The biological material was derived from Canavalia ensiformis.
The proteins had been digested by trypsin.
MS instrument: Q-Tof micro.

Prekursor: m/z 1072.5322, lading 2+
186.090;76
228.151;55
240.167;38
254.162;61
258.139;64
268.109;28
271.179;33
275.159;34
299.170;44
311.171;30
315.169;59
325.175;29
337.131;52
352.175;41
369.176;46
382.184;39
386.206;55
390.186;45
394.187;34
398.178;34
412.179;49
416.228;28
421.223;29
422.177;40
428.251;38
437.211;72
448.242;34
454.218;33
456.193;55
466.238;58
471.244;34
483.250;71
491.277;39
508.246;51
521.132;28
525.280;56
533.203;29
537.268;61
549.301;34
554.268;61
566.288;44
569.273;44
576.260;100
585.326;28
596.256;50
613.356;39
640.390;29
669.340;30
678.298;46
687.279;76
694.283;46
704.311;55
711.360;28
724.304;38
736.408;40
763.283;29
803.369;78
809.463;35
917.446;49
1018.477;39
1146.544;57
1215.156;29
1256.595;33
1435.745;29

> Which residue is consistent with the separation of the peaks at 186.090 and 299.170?
Difference 113.080, in line with leucine or isoleucine (L/I) (residue mass 113.084).

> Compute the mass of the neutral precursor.
2143.050 Da; that is (m/z − 1.00728) times 2.

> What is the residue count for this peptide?
Number of residues: 21.

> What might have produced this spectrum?
  ANISNLTGVQGATNVQGEDQK - 0.99

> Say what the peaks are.
- y(5), 576.260
- y(7), 803.369
- b(2), 186.090
- y(6)-17, 687.279
- y(2)-17, 258.139
- internal NIS, 315.169
- y(11), 1146.544
- y(6), 704.311
- b(4), 386.206
- y(8), 917.446
- b(4)-17, 369.176
- y(3), 390.186
- b(3), 299.170
- y(9), 1018.477
- internal ISNL, 428.251
- y(12)-18, 1256.595
- a(3), 271.179

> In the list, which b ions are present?
b2, b3 and b4.

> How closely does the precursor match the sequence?
m/z (calc) = 1072.5325; error = -0.3 ppm.

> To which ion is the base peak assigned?
The peak at m/z 576.260 comes from y(5), that is, the last 5 residues (GEDQK), charge 1+.